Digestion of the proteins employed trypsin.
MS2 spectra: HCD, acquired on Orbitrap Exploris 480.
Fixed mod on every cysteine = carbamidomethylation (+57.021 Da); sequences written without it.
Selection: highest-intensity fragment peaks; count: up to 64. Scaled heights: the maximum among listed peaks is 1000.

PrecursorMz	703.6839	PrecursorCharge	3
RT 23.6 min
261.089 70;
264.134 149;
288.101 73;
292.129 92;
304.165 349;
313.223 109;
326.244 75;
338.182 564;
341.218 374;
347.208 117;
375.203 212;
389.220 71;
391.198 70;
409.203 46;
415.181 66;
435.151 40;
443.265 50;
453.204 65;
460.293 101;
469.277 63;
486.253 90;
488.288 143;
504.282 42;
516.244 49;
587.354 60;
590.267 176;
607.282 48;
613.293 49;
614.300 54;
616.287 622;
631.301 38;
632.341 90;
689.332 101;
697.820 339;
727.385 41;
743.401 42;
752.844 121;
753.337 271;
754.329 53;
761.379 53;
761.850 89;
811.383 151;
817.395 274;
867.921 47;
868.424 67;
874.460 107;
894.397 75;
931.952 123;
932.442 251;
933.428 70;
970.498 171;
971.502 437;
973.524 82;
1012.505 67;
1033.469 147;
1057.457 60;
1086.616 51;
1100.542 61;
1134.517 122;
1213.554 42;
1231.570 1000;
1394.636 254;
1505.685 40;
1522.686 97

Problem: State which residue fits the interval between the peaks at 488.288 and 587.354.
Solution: gap=99.066; residue=valine (V); residue mass=99.068

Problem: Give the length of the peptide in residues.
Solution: Residue count: 19.

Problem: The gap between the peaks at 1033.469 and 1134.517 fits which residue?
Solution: The step is 101.048; threonine (T) has residue mass 101.048 and matches it.

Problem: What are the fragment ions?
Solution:
264.134	int QY-28
292.129	int QY
304.165	b3
338.182	y2
341.218	int LVQ
347.208	a4
375.203	b4
391.198	int VQY
409.203	y7^2
415.181	int PTTD
453.204	y3
460.293	a5
488.288	b5
504.282	int LVQY
587.354	b6
590.267	y4
607.282	y11-18^2
616.287	y11^2
689.332	y5
697.820	y12^2
752.844	y13-18^2
753.337	y13-17^2
761.850	y13^2
811.383	y14^2
817.395	y7
867.921	y15^2
868.424	y15^2 13C
931.952	y17^2
1033.469	y9
1134.517	y10
1213.554	y11-18
1231.570	y11
1394.636	y12
1522.686	y13

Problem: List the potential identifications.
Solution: FVGALVQYPTTDGAVHDYR, 0.99

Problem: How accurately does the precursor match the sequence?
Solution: The expected m/z is 703.6848, making the error -1.3 ppm.

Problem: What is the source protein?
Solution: Glycine dehydrogenase (decarboxylating) (gcvP, A0A7Y4MRW8), residues 212 to 230.